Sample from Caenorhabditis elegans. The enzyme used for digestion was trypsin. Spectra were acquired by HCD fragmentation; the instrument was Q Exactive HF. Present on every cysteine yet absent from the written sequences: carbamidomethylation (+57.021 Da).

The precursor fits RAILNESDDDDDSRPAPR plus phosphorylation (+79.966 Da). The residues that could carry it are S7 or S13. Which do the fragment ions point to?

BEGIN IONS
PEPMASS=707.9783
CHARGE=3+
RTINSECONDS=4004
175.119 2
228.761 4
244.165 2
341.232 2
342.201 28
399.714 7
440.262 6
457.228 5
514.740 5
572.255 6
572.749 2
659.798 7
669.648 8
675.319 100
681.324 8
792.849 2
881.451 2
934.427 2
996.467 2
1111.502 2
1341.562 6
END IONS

A modification at S7 accounts for y6^2+ at 342.201, y7^2+ at 399.714 and y10^2+ at 572.255, whereas one at S13 does not. RAILNES(+79.97)DDDDDSRPAPR, modified at S7.

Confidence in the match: high
Annotated peaks: 175.119 (y1), 341.232 (b3), 342.201 (y6^2+), 399.714 (y7^2+), 440.262 (y4), 457.228 (y8^2+), 514.740 (y9^2+), 572.255 (y10^2+), 675.319 (p-H3PO4^3+), 792.849 (b14-H3PO4^2+), 881.451 (b8-H3PO4), 934.427 (y17-H3PO4^2+), 996.467 (b9-H3PO4), 1111.502 (b10-H3PO4), 1341.562 (b12-H3PO4)